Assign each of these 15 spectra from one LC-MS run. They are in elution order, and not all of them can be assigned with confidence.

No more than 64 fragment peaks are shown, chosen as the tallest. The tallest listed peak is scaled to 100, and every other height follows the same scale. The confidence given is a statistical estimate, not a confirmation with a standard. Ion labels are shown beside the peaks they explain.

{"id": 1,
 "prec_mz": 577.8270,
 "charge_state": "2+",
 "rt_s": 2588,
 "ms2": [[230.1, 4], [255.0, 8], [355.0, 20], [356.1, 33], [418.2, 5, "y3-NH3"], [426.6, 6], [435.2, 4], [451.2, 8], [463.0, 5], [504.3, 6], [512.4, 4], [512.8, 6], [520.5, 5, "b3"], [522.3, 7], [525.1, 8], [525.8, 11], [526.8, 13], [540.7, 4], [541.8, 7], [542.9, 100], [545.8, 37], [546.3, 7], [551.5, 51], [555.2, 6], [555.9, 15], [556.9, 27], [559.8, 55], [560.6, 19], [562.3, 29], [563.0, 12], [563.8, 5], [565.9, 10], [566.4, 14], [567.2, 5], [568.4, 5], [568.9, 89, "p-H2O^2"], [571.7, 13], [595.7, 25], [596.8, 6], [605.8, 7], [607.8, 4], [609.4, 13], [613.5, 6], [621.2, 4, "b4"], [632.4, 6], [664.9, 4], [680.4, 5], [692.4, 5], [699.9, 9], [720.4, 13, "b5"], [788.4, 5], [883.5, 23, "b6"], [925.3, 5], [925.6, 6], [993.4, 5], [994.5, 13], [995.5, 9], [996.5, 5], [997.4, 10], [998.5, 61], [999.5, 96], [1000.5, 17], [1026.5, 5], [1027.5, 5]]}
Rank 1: (tmtpro)-SAGTVYPR
Confidence in the match: 60%
Neutral mass: 1153.639 Da

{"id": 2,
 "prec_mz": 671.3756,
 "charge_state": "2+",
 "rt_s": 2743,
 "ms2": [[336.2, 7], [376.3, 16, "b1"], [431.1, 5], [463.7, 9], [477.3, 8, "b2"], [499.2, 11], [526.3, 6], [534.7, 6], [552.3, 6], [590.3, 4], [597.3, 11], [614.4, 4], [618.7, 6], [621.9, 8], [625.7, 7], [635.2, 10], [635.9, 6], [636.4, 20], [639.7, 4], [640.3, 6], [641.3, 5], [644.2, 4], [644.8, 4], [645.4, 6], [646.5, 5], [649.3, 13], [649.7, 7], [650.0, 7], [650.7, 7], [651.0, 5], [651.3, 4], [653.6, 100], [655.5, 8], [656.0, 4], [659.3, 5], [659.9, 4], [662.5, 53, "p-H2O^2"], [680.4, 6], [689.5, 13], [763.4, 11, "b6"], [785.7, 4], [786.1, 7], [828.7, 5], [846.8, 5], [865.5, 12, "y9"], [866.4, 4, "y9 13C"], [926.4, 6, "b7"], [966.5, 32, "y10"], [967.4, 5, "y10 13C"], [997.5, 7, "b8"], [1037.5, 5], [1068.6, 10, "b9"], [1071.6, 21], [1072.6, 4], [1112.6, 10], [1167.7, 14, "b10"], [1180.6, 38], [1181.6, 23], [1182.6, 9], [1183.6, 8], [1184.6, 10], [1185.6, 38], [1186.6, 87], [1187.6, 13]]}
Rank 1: (tmtpro)-ATGGTAYAAVR
Confidence in the match: 98%
Calculated monoisotopic mass: 1340.7373 Da
Neutral mass: 1340.737 Da
Order taken from the database: G3-A6

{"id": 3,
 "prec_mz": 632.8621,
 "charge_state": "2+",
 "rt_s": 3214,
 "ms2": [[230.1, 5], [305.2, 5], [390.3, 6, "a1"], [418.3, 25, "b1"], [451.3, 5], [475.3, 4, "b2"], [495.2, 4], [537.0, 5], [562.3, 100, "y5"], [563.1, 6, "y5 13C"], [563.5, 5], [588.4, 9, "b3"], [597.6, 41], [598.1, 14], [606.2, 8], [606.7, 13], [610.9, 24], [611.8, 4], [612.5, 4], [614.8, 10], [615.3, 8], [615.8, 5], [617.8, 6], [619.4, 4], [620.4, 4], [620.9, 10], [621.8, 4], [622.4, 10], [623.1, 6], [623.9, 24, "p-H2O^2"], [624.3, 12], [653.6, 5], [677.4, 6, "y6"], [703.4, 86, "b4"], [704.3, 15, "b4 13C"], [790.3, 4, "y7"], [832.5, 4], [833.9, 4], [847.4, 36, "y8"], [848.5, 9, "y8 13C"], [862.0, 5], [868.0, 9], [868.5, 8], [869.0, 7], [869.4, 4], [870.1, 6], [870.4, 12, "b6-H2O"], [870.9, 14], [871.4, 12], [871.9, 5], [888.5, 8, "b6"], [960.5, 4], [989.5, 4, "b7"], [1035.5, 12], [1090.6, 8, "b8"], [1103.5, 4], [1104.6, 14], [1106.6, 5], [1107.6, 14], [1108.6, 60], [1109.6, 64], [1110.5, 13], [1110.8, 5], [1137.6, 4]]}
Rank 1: (tmtpro)-IGIDANTTR
Confidence in the match: 99%
Calculated monoisotopic mass: 1263.7108 Da
Neutral mass: 1263.710 Da
Order taken from the database: A5-N6

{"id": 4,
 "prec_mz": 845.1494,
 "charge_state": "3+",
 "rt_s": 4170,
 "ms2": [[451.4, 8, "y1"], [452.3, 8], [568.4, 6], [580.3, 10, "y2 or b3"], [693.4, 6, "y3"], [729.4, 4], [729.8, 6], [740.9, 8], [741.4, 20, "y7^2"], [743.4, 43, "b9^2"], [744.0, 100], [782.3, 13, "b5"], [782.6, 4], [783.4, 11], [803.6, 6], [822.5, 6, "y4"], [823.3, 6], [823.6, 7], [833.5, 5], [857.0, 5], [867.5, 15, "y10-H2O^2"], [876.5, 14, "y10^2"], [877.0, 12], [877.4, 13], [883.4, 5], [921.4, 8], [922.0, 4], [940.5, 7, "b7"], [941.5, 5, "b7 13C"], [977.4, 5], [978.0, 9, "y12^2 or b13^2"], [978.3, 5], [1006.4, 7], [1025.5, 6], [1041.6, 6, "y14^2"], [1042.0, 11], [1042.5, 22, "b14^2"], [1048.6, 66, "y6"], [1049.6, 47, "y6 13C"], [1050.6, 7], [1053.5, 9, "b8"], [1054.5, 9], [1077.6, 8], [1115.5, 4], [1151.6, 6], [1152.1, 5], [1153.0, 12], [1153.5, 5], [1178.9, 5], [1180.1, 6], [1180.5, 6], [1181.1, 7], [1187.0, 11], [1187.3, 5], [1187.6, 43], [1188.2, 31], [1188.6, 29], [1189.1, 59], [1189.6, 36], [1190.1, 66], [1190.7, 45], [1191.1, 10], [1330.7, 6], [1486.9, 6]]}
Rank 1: (tmtpro)-FAGSDSALK(tmtpro)PEEIEK(tmtpro)
Confidence in the match: 99%
Calculated monoisotopic mass: 2532.4257 Da
Neutral mass: 2532.426 Da
Order taken from the database: A2-D5, S6-A7, P10-E11, I13-E14

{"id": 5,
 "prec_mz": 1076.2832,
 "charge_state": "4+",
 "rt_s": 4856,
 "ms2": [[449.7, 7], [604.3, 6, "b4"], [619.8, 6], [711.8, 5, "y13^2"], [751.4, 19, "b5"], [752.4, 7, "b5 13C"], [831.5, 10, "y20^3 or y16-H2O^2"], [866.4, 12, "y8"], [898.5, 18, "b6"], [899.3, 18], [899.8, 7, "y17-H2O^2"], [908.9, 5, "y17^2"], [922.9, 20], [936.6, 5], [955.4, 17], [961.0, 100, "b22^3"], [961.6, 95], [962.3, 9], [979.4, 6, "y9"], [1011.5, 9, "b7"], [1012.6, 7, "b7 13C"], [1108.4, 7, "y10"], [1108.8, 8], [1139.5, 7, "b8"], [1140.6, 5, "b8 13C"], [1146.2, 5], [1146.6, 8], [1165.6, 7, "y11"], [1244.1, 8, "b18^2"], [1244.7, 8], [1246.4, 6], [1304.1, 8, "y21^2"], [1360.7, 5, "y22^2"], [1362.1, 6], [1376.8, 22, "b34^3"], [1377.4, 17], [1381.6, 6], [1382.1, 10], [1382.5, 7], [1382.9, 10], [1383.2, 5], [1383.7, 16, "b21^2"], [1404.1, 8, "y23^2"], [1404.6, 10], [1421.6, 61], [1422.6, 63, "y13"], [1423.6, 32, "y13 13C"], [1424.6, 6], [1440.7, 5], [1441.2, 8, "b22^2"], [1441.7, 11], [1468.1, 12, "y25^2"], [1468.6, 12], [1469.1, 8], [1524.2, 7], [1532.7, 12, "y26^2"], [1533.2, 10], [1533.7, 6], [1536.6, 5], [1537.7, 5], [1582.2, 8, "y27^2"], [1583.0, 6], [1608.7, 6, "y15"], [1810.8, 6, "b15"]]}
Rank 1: (tmtpro)-GGQGFFLQVEGASIDK(tmtpro)QDHAADPC(cam)GQ(deam)IGETAAFDR
Confidence in the match: 95%
Calculated monoisotopic mass: 4301.0944 Da
Neutral mass: 4301.104 Da
Order taken from the database: G1-G4, G11-A12, K16-D18, H19-A20, P23-C24, G28-D34

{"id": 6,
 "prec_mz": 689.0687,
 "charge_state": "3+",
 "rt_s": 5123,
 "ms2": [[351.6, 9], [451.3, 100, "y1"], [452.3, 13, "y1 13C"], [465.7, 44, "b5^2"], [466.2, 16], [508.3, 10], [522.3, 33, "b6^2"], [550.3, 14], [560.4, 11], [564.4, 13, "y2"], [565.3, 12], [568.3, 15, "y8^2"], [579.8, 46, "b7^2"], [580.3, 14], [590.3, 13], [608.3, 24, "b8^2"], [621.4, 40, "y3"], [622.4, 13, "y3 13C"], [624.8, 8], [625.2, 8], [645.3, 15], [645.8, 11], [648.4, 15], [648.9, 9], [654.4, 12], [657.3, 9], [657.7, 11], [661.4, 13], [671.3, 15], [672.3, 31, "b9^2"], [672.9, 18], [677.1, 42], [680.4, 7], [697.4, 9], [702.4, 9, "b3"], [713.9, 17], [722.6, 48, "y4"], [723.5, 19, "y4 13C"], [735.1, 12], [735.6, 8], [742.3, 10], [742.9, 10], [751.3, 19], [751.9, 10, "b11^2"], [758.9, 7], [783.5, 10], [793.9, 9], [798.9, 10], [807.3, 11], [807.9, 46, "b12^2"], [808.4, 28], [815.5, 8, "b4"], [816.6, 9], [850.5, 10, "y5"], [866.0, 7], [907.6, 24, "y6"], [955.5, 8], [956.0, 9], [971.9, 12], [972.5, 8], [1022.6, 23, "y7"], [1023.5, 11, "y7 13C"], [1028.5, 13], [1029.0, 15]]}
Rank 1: (tmtpro)-LFHIDLN(deam)GQTGIK(tmtpro)
Confidence in the match: 98%
Calculated monoisotopic mass: 2064.1865 Da
Neutral mass: 2064.184 Da
Order taken from the database: L1-H3

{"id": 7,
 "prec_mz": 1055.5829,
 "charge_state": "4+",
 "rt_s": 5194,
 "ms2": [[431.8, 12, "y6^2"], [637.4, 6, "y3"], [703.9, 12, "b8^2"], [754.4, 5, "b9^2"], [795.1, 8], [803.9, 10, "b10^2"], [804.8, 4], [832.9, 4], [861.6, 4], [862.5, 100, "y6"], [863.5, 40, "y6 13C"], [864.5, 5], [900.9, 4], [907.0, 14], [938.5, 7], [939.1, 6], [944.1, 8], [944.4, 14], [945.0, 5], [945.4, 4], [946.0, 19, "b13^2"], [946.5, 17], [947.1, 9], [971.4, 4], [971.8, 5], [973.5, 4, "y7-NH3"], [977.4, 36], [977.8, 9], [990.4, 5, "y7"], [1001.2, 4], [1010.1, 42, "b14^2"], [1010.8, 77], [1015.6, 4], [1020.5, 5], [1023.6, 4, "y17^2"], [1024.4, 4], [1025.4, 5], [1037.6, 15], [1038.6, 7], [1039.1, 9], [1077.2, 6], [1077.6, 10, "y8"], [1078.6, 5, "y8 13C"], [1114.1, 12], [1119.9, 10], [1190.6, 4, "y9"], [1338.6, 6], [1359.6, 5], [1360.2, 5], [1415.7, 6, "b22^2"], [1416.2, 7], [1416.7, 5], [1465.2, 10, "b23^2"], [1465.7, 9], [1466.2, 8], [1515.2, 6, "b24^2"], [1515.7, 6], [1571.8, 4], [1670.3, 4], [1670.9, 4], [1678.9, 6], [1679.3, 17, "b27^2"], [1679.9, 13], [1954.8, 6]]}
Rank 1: (tmtpro)-K(tmtpro)AIEDAGLTVGNIQGPQDDDALVVLSQPGAGEK(tmtpro) with an M+1 precursor
Confidence in the match: 95%
Calculated monoisotopic mass: 4217.3001 Da
Neutral mass: 4218.302 Da (M+1 peak)
Order taken from the database: K1-L8, G11-I13, G15-P16, Q17-L22, P28-A30, G31-K33

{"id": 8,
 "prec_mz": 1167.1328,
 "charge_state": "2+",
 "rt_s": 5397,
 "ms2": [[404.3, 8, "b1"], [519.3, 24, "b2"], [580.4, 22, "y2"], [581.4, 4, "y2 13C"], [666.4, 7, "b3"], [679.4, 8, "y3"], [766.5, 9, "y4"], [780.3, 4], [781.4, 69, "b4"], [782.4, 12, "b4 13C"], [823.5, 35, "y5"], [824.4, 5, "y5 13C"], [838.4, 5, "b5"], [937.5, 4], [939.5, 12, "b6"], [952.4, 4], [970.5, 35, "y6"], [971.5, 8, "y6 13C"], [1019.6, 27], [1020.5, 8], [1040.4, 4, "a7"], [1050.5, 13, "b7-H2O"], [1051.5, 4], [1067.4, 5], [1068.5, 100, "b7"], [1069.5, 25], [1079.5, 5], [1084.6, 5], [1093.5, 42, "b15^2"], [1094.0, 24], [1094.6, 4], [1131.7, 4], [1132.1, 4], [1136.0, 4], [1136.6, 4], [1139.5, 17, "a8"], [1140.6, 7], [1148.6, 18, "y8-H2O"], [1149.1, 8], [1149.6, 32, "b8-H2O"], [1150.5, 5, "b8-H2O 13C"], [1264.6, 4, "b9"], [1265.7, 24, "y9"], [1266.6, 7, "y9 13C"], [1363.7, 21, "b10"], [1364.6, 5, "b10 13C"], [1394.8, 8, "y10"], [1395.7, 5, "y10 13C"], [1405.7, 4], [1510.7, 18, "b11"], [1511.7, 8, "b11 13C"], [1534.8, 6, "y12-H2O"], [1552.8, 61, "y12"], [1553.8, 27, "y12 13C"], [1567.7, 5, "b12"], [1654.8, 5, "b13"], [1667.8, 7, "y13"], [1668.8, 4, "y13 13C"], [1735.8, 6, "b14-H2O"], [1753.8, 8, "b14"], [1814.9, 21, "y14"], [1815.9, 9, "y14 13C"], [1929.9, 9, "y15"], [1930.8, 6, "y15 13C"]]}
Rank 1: (tmtpro)-VDFDGTEVPVFGSVK(tmtpro)E
Confidence in the match: 99%
Calculated monoisotopic mass: 2332.2448 Da
Neutral mass: 2332.251 Da
Order taken from the database: V8-P9

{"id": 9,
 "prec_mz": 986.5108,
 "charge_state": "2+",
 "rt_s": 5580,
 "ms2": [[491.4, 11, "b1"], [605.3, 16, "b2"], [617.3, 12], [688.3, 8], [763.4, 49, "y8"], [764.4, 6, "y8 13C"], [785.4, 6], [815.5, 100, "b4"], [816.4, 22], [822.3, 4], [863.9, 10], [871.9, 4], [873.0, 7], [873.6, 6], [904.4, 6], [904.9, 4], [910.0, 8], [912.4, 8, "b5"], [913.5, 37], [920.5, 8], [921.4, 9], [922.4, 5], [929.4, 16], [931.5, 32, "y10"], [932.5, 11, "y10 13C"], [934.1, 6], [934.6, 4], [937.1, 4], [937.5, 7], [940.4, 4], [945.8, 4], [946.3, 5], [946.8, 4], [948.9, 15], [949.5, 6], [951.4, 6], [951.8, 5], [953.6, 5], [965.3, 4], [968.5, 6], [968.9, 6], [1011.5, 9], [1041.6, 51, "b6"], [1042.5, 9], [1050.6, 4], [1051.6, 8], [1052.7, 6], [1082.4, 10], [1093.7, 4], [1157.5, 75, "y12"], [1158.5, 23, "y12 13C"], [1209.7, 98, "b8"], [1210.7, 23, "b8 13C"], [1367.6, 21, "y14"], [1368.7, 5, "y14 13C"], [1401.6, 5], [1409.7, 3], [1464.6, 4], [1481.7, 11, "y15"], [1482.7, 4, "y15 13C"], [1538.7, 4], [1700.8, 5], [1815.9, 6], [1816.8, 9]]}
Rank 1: (tmtpro)-WNPLPEPAPGTDFVAG
Confidence in the match: 90%
Calculated monoisotopic mass: 1971.0063 Da
Neutral mass: 1971.007 Da
Order taken from the database: P3-L4, P7-A8, P9-G16

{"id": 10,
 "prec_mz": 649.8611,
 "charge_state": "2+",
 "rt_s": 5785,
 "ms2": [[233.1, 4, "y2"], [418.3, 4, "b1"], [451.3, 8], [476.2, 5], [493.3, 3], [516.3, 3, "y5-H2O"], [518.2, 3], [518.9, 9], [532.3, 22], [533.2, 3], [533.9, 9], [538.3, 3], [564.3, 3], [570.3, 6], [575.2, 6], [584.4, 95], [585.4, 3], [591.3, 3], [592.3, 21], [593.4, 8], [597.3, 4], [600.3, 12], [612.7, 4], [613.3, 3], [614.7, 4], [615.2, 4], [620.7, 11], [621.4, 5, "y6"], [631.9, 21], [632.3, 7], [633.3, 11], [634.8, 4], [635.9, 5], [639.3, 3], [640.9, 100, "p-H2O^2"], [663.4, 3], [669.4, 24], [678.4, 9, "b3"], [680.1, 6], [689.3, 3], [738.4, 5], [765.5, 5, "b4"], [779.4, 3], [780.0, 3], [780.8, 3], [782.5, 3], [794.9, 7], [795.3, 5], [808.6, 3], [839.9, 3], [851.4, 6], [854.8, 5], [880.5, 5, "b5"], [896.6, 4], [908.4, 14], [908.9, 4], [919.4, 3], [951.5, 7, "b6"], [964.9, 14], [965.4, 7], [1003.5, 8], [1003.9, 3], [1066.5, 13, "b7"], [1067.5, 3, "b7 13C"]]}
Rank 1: (tmtpro)-ILFSDADTL
Confidence in the match: 80%
Neutral mass: 1297.708 Da

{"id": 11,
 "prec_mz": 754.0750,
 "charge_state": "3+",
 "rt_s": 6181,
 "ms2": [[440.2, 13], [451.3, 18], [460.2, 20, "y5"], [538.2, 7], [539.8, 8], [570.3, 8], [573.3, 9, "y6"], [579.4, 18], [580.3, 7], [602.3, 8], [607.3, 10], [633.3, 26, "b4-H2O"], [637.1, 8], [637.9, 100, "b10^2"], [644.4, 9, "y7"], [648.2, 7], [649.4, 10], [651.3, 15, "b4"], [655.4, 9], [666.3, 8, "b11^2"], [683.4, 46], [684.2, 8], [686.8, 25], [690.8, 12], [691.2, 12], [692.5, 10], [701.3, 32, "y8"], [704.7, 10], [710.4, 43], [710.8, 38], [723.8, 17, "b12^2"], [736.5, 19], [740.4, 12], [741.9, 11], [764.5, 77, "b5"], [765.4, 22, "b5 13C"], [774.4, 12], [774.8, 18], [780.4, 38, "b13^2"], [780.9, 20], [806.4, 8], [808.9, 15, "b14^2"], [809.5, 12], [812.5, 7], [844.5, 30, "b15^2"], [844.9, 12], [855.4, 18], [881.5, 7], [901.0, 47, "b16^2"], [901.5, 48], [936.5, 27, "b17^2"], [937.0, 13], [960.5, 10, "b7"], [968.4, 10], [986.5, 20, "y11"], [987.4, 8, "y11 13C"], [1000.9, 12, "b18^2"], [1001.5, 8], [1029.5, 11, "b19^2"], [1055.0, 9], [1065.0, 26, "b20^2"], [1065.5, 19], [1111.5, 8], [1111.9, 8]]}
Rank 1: (tmtpro)-AGFALPVDQAGDIGAIAEGAL
Confidence in the match: 90%
Calculated monoisotopic mass: 2259.2072 Da
Neutral mass: 2259.203 Da
Order taken from the database: A1-A4, P6-V7, D8-A10

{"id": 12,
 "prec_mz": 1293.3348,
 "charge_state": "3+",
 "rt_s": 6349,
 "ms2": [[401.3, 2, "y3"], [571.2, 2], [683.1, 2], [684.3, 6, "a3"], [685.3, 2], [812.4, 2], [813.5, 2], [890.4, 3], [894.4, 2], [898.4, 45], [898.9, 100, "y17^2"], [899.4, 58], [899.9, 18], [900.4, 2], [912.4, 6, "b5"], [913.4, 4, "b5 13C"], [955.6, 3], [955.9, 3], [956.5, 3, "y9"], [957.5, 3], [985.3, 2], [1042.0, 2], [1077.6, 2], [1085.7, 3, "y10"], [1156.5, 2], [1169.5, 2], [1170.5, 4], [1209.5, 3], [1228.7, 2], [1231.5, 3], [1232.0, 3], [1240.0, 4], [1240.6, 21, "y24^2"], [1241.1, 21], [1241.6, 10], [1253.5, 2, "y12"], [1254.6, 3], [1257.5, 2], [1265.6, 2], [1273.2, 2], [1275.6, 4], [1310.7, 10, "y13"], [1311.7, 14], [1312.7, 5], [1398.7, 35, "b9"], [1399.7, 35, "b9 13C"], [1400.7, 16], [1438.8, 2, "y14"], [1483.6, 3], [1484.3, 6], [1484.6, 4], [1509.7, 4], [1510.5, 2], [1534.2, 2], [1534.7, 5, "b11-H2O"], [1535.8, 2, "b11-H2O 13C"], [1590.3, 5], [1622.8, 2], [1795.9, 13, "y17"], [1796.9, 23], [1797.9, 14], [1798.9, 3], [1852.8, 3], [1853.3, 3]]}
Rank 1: (tmtpro)-YDEVTPFEIPGTEDALPPYQGPAEANALSVLIR with an M+1 precursor
Confidence in the match: 80%
Could also be: (tmtpro)-YDEVTPFEIPGTEDALPPYQGPAEAN(deam)ALSVLIR, probability 5%
A deamidated peptide is hard to tell from a heavier isotope of the unmodified one.
Neutral mass: 3876.983 Da (M+1 peak)

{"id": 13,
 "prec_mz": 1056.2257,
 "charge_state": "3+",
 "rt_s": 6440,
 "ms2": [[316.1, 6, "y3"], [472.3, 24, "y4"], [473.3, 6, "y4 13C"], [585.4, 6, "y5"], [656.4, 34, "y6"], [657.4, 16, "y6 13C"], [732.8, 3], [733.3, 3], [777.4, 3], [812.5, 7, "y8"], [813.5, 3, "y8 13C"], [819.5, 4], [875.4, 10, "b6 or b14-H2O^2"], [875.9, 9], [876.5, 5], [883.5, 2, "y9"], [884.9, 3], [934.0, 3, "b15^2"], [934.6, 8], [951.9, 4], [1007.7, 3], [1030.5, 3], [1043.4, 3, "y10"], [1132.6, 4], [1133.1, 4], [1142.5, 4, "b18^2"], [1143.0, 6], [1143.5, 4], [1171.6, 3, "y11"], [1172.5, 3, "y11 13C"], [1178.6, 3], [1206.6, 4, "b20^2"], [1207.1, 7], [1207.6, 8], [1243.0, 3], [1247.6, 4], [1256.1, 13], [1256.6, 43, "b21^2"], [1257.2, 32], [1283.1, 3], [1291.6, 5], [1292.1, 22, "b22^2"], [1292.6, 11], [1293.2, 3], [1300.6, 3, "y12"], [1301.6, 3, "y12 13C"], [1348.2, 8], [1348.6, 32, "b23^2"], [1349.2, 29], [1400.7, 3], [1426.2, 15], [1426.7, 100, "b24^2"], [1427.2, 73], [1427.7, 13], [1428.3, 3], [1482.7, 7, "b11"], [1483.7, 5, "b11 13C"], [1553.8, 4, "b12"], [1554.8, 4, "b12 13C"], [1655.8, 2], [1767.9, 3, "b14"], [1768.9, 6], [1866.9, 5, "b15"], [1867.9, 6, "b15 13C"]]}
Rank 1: (tmtpro)-TTGTPLTYETLATLVEQC(cam)AGVALRPAE
Confidence in the match: 99%
Calculated monoisotopic mass: 3165.6552 Da
Neutral mass: 3165.655 Da
Order taken from the database: T1-L11, T13-L14, P25-E27

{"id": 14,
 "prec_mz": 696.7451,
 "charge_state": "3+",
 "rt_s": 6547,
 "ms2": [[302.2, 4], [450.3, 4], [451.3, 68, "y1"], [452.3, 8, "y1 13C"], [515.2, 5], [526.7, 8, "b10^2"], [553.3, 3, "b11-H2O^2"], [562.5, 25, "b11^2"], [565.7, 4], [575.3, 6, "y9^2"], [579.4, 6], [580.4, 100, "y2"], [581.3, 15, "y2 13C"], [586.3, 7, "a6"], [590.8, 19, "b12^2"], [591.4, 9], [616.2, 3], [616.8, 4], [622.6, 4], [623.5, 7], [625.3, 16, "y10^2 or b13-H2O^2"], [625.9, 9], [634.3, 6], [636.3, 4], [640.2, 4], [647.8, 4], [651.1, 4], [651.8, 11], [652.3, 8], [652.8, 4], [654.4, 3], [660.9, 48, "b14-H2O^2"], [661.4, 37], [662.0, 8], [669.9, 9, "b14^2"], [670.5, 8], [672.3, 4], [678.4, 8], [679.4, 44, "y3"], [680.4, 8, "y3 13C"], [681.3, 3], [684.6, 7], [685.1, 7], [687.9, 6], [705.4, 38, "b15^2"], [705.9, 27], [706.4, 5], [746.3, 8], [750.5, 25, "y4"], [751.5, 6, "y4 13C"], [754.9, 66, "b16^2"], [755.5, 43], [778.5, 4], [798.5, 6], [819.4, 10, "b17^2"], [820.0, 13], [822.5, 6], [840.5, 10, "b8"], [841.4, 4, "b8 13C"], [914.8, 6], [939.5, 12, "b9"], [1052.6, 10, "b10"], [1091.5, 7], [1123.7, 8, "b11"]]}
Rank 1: QVSLADLIVLAGSAAVEK(tmtpro)
Confidence in the match: 99%
Calculated monoisotopic mass: 2087.2163 Da
Neutral mass: 2087.213 Da
Order taken from the database: Q1-I8, S13-A14

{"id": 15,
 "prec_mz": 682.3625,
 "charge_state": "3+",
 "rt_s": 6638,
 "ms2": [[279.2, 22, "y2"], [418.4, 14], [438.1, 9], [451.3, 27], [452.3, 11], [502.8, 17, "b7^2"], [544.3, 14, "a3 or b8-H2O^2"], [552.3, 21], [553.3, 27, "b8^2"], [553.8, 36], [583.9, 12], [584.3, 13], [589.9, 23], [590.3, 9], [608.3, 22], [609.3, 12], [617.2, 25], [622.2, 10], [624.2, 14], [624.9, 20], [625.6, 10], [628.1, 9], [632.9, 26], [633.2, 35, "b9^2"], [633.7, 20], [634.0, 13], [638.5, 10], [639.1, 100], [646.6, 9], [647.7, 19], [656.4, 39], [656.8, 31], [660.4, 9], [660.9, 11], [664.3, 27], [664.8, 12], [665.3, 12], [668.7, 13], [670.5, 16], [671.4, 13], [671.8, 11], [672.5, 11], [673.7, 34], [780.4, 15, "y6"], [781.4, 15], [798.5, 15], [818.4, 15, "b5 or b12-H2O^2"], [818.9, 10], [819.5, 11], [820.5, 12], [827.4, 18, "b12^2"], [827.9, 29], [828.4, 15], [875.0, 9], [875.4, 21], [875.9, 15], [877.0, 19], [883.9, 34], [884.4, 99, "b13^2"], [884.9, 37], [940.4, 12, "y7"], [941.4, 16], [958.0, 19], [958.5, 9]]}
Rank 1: (tmtpro)-GLPVFGETC(cam)PQYLFL
Confidence in the match: 90%
Calculated monoisotopic mass: 2044.0664 Da
Neutral mass: 2044.066 Da
Order taken from the database: G1-E7, P10-Y12, F14-L15

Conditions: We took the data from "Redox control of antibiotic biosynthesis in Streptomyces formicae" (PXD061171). Origin (species): Streptomyces formicae. Sample details: material: whole-cell biomass; medium: SFM agar; time: 5 days growth. Enzyme used for proteolysis: trypsin. MS instrument: Orbitrap Eclipse | fragmentation: CID. Fragment m/z values are accurate only to about 0.5.